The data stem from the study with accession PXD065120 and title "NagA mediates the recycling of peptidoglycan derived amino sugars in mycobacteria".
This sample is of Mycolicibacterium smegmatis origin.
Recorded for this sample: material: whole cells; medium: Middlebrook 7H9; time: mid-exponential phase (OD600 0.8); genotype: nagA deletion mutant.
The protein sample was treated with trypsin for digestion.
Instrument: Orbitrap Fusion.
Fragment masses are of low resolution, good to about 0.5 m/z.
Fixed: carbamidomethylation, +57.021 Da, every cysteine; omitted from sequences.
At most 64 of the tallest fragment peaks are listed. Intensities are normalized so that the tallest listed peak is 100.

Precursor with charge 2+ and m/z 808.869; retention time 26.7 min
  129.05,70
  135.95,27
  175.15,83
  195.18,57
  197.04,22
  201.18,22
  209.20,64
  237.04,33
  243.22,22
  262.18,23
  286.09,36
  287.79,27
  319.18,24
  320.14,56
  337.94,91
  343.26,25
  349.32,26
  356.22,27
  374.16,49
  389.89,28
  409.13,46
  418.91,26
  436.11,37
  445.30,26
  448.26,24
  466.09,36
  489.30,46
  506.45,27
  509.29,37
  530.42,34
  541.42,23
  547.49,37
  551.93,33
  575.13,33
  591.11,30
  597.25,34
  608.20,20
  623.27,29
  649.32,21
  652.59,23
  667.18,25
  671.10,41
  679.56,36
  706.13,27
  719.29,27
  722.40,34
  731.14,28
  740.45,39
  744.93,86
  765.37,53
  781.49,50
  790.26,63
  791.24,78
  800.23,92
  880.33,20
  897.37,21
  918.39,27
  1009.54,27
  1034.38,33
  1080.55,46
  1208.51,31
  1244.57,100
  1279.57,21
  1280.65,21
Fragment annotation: 175.15 is y1; 201.18 is b2; 262.18 is y2; 320.14 is b3-H2O; 409.13 is b4; 489.30 is y4; 509.29 is a5; 608.20 is b6; 719.29 is b7-H2O; 800.23 is precursor-H2O++; 880.33 is y7; 1009.54 is y8; 1080.55 is y9; 1208.51 is y10; 1279.57 is y11; 1280.65 is y11 13C
Ranking:
1) AEHAQAEFEDVQSR - high, 99%
Formula: C67H101N21O26; Calculated monoisotopic mass: 1615.7227 Da; Share of listed intensity explained: 25%; Protein: Chromosome partition protein Smc (smc, I7FBB2); Protein's organism: Mycolicibacterium smegmatis; Observed mass: 1615.723 Da